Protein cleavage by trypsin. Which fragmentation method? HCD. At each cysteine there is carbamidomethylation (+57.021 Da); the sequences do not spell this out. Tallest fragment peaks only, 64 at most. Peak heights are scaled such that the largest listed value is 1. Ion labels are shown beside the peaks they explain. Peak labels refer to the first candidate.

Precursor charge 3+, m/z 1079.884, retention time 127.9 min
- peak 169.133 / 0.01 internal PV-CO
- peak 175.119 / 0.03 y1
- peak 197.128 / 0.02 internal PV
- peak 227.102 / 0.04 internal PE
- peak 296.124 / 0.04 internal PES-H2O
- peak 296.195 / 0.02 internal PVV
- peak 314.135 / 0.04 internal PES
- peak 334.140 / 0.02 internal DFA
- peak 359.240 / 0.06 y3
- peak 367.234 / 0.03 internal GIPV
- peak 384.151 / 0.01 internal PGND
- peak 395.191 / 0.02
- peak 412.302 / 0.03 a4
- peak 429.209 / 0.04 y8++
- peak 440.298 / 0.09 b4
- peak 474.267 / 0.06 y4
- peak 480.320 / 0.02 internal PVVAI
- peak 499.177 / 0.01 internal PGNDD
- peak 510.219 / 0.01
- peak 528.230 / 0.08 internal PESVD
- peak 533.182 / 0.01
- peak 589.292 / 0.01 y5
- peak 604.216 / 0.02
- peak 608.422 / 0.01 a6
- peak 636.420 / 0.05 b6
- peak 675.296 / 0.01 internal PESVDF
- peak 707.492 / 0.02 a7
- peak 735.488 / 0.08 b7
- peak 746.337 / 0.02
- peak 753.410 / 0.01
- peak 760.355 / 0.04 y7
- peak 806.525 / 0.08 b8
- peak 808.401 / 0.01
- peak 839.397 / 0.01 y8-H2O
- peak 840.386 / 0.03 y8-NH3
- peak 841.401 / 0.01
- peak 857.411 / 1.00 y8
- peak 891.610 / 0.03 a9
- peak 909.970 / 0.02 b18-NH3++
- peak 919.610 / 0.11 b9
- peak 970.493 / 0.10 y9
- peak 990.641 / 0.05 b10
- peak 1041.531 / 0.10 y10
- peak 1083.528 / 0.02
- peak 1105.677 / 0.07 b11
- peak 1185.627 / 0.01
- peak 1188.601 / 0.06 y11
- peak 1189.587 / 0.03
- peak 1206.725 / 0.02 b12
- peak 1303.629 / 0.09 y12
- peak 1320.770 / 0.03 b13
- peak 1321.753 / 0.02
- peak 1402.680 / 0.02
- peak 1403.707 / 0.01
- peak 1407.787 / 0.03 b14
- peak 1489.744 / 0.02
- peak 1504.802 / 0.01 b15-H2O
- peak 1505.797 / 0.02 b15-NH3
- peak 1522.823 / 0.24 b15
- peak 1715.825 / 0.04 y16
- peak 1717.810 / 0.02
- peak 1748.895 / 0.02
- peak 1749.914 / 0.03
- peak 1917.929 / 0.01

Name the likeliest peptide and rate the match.
RLGIPVVAIADTNSDPESVDFAIPGNDDAIR
Conf.: 99%

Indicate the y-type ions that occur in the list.
y1, y3, y4, y5, y7, y8, y9, y10, y11, y12 and y16.

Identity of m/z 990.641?
Ion b10 is the peak at m/z 990.641: the first 10 residues (RLGIPVVAIA), charge 1+.